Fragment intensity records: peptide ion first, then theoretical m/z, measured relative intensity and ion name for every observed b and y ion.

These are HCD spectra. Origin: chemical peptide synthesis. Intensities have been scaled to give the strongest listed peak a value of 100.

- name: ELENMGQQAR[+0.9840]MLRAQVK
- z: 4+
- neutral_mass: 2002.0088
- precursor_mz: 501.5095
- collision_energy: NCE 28
147.113 [11] = y1
243.134 [8] = b2
246.181 [28] = y2
358.546 [2] = y9 3+
401.233 [2] = y10 3+
443.919 [6] = y11 3+
462.926 [100] = y12 3+
501.797 [2] = y8 2+
506.606 [46] = y13 3+
537.316 [5] = y9 2+
544.620 [42] = y14 3+
587.635 [20] = y15 3+
601.345 [7] = y10 2+
625.329 [2] = y16 3+
665.375 [12] = y11 2+
693.885 [51] = y12 2+
759.406 [17] = y13 2+
816.427 [7] = y14 2+
END

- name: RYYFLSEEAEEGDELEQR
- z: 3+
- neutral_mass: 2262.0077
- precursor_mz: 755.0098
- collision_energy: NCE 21
175.119 [13] = y1
303.178 [29] = y2
320.172 [2] = b2
372.197 [2] = b5 2+
423.701 [3] = y7 2+
432.220 [45] = y3
480.235 [4] = b7 2+
483.235 [7] = b3
488.223 [17] = y8 2+
544.756 [39] = b8 2+
545.304 [18] = y4
552.744 [13] = y9 2+
580.275 [45] = b9 2+
588.262 [13] = y10 2+
630.303 [9] = b4
644.796 [50] = b10 2+
652.784 [6] = y11 2+
674.347 [17] = y5
709.317 [39] = b11 2+
717.305 [3] = y12 2+
737.828 [15] = b12 2+
743.388 [40] = b5
760.821 [5] = y13 2+
789.374 [28] = y6
795.341 [13] = b13 2+
830.420 [17] = b6
846.395 [100] = y7
859.863 [32] = b14 2+
916.405 [12] = b15 2+
959.462 [22] = b7
972.429 [4] = y16 2+
975.438 [46] = y8
980.926 [9] = b16 2+
1044.955 [5] = b17 2+
1088.505 [29] = b8
1104.480 [26] = y9
1159.542 [26] = b9
1175.517 [10] = y10
1288.584 [18] = b10
1304.560 [3] = y11
1417.627 [4] = b11
END

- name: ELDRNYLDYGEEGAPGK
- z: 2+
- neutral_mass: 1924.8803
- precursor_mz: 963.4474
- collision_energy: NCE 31
147.113 [7] = y1
204.134 [9] = y2
301.187 [100] = y3
372.224 [5] = y4
429.246 [9] = y5
514.262 [2] = b4
558.288 [5] = y6
620.286 [1] = b10 2+
628.305 [1] = b5
684.807 [2] = b11 2+
744.352 [4] = y8
749.328 [1] = b12 2+
777.839 [2] = b13 2+
784.871 [7] = y14 2+
791.368 [3] = b6
898.926 [3] = y16 2+
904.452 [7] = b7
907.416 [13] = y9
1019.479 [27] = b8
1022.443 [4] = y10
1135.527 [1] = y11
1182.543 [6] = b9
1239.564 [3] = b10
1368.607 [6] = b11
1497.649 [5] = b12
1554.671 [4] = b13
1625.708 [27] = b14
1779.782 [1] = b16
END

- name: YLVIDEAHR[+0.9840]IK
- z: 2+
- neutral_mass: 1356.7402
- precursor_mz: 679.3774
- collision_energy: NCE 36
147.113 [8] = y1
260.197 [8] = y2
277.155 [100] = b2
376.223 [14] = b3
417.282 [6] = y3
435.227 [2] = y7 2+
491.769 [3] = y8 2+
541.304 [2] = y9 2+
554.341 [7] = y4
625.378 [5] = y5
754.421 [4] = y6
869.448 [11] = y7
982.532 [9] = y8
1081.600 [5] = y9
END

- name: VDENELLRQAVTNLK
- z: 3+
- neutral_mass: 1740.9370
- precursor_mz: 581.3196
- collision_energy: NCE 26
147.113 [2] = y1
215.103 [20] = b2
260.197 [1] = y2
344.145 [3] = b3
374.240 [1] = y3
458.188 [1] = b4
465.280 [9] = y8 2+
475.287 [4] = y4
485.254 [1] = b8 2+
521.822 [10] = y9 2+
549.283 [2] = b9 2+
574.356 [6] = y5
578.364 [13] = y10 2+
584.801 [2] = b10 2+
587.231 [1] = b5
642.885 [11] = y11 2+
645.393 [3] = y6
699.907 [26] = y12 2+
764.428 [72] = y13 2+
773.452 [3] = y7
821.942 [100] = y14 2+
END

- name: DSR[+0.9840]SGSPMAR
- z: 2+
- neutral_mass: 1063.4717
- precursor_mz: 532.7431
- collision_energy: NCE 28
175.119 [3] = y1
203.066 [12] = b2
246.156 [2] = y2
360.151 [11] = b3
431.714 [3] = y8 2+
447.183 [2] = b4
474.249 [36] = y4
561.281 [12] = y5
618.303 [49] = y6
705.335 [100] = y7
862.420 [2] = y8
END